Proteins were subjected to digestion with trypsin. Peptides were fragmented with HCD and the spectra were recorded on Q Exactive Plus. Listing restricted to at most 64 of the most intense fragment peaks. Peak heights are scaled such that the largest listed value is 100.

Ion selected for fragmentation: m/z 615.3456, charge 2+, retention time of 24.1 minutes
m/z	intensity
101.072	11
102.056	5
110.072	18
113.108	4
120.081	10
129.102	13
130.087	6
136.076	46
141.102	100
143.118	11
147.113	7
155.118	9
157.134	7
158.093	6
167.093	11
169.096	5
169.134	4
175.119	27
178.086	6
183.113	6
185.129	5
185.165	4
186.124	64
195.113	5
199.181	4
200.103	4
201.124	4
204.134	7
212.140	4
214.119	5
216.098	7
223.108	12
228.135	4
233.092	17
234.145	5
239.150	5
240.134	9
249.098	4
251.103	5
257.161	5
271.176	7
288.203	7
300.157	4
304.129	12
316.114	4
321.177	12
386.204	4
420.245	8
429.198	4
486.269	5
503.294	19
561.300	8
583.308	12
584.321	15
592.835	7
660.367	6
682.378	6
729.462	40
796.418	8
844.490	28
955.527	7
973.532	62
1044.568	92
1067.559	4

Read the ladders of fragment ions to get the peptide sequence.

For the precursor at m/z 615.3456 in charge state 2+, the neutral mass is 1228.677 Da.

y series, C-terminal end first, starting from the mass of water plus a proton (19.018):
y1 175.119: +156.101 = R
y2 288.203: +113.084 = L/I
y4 503.294: +215.091 = tentatively N + T, or Q + S, order unknown
y6 729.462: +226.168 = possibly L/I + L/I
y7 844.490: +115.028 = D
y8 973.532: +129.042 = E
y9 1044.568: +71.036 = A
Remainder from the last y ion to MH+: 185.12 = K with the terminal +57.02

b ladder as read from the N-terminus, with a proton (1.007) as the base:
b1 186.124: +185.117 = K with the terminal +57.02
b2 257.161: +71.037 = A
b3 386.204: +129.043 = E

These singly charged ions give only part of the sequence: (cam)-KAED[gap 226.168][gap 215.091]LR. Leu and Ile weigh the same, so both are written L.

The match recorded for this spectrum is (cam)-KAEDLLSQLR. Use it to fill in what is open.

226.168 = LL (calculated 226.168)
215.091 = SQ (calculated 215.091)
Its calculated mass is 1228.678 Da, and the precursor gives 1228.677.

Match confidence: 0.85
Next best: K(cam)AEDLLSQLR (prob. 0.05)
Labelled peaks, taking the likeliest candidate: 175.119 is y1; 288.203 is y2; 503.294 is y4; 729.462 is y6; 844.490 is y7; 973.532 is y8; 1044.568 is y9; 186.124 is b1; 257.161 is b2; 386.204 is b3; 158.093 is y1-NH3; 271.176 is y2-NH3; 486.269 is y4-NH3; 955.527 is y8-H2O; 239.150 is b2-H2O; 240.134 is b2-NH3; 796.418 is b7-H2O; 183.113 is internal LS-H2O; 201.124 is internal LS; 216.098 is internal SQ; 316.114 is internal AED; 429.198 is internal AEDL; 101.072 is imm Q; 102.056 is imm E